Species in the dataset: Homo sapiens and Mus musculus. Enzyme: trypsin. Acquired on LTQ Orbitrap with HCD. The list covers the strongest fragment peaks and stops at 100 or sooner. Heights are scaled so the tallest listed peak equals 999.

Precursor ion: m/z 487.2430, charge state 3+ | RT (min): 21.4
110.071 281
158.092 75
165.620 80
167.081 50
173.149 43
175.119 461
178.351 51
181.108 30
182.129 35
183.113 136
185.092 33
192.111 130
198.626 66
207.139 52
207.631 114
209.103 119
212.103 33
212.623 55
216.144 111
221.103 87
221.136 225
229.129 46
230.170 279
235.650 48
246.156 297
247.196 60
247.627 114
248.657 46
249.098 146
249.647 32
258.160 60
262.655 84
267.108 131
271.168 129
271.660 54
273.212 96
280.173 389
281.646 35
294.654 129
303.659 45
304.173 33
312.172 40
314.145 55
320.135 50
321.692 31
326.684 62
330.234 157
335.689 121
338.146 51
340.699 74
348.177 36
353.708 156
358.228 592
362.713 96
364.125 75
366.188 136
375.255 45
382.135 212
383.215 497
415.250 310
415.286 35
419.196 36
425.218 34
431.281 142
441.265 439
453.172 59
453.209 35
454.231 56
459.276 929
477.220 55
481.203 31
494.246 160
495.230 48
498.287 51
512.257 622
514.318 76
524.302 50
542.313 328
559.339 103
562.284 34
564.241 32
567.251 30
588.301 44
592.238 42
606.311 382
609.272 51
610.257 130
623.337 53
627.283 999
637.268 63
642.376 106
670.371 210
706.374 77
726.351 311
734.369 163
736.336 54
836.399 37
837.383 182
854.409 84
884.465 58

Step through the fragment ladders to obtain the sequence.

The precursor, m/z 487.2430 with charge state 3+, has neutral mass 1458.707 Da.

y ladder (C-terminus first), start = water + proton (19.018):
y1 175.119: +156.101 = R
y2 246.156: +71.037 = A
y3 383.215: +137.059 = H
y4 512.257: +129.042 = E
y5 627.283: +115.026 = D
y6 726.351: +99.068 = V
y7 854.409: +128.058 = Q
Final y -> MH+: 605.31 = a gap that this step does not resolve

b series from the N-terminal end, starting value H+ (1.007):
b1 358.228: +357.221 = Q with the terminal +229.16
b2 459.276: +101.048 = T
b3 606.311: +147.035 = M(+15.99)
b4 734.369: +128.058 = Q

Peptide matched to the spectrum: (tmt)-QTM(ox)QVDEHAR, computed mass 1458.709 Da.

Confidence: 0.99
Marked peaks:
ion	m/z
y1 +R	175.119
y2 +A	246.156
y3 +H	383.215
y3++	192.111
y4 +E	512.257
y5 +D	627.283
y5++	314.145
y6 +V	726.351
y7 +Q	854.409
b1 +(tmt)-Q	358.228
b2 +T	459.276
b3 +M(ox)	606.311
b4 +Q	734.369
y1-NH3	158.092
y2-NH3	229.129
y3-NH3	366.188
y4-H2O	494.246
y4-NH3	495.230
y4-H2O++	247.627
y5-H2O	609.272
y5-NH3	610.257
y7-H2O	836.399
y7-NH3	837.383
y7-NH3++	419.196
b2-H2O	441.265
b3-CH4SO	542.313
b3-H2O	588.301
b4-CH4SO	670.371
b6-CH4SO	884.465
a1	330.234
a2	431.281
a4	706.374
int HA-CO	181.108
int HA	209.103
int EH-H2O	249.098
int EH	267.108
int EHA-H2O	320.135
int EHA	338.146
int DEH-H2O	364.125
int DEH	382.135
int DEHA	453.172
int VDEH	481.203
H immonium	110.071
tag ion	230.170